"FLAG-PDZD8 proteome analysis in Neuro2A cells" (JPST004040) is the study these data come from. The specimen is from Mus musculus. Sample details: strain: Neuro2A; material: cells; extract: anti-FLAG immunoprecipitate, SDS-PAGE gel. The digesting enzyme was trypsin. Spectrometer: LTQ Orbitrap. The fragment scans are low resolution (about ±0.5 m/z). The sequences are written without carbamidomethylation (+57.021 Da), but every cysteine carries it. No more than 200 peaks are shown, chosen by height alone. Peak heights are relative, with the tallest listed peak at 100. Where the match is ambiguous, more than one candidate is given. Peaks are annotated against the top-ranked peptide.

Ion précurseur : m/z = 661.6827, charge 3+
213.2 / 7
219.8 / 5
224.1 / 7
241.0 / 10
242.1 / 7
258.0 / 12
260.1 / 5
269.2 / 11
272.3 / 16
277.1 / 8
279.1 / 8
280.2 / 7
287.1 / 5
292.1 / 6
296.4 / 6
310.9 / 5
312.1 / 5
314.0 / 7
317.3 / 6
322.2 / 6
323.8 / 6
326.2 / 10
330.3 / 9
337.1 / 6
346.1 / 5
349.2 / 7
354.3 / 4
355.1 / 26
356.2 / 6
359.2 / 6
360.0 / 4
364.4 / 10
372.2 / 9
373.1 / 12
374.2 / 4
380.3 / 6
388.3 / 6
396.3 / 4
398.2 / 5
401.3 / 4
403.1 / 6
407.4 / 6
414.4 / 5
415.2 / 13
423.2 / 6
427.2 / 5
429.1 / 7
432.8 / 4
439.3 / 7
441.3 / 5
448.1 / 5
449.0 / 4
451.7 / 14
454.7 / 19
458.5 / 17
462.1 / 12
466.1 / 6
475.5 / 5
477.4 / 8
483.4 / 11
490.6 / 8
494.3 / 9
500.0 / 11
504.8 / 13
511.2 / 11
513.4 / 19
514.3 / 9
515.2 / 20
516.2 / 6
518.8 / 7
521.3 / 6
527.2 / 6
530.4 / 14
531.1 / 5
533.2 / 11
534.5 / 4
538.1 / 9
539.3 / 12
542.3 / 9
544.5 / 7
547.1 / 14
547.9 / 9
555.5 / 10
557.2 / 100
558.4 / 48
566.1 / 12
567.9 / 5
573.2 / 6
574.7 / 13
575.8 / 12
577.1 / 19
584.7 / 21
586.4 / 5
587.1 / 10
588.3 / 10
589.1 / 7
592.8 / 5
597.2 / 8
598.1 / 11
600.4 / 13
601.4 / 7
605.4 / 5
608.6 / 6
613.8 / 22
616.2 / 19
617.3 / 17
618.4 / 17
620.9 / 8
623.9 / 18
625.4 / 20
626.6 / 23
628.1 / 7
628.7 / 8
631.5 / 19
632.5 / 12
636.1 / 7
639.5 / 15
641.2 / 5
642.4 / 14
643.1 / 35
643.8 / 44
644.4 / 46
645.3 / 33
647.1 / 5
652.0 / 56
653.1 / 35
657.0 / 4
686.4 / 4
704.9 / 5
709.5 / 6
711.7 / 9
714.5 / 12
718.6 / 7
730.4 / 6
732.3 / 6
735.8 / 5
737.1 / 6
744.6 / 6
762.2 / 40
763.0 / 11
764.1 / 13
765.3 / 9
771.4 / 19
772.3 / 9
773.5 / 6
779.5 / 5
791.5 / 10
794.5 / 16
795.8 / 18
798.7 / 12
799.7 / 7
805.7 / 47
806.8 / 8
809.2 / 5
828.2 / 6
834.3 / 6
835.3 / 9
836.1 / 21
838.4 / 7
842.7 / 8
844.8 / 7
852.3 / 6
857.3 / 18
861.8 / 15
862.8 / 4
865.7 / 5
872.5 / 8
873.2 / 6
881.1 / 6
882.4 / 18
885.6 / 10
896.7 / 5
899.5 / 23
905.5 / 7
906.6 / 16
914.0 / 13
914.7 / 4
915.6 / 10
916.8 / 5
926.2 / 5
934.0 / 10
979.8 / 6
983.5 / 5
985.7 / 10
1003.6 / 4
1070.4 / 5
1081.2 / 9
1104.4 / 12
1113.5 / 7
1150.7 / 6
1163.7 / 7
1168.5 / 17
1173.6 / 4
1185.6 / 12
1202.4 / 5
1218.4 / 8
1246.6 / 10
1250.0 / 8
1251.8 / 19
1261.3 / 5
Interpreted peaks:
m/z 272.3: y2+
m/z 373.1: y3+
m/z 557.2: y5+
m/z 835.3: y15++
m/z 899.5: y16++
m/z 314.0: b3+
m/z 643.1: b6+
m/z 1070.4: b10+
m/z 1185.6: b11+
m/z 762.2: b14++
m/z 805.7: b15++
m/z 511.2: b5-H2O+
m/z 771.4: b7+ or y14++
m/z 558.4: y5+ 13C
Peptide: NAQKSNQNGKDLKPSTPR
Match confidence: 99%
Runners-up: none close
Modifications: none
Calculated monoisotopic mass: 1982.0293 Da
Error: -1.6 ppm
Intensity explained: 17%
Bonds covered: 9 of 17
Observed mass: 1982.026 Da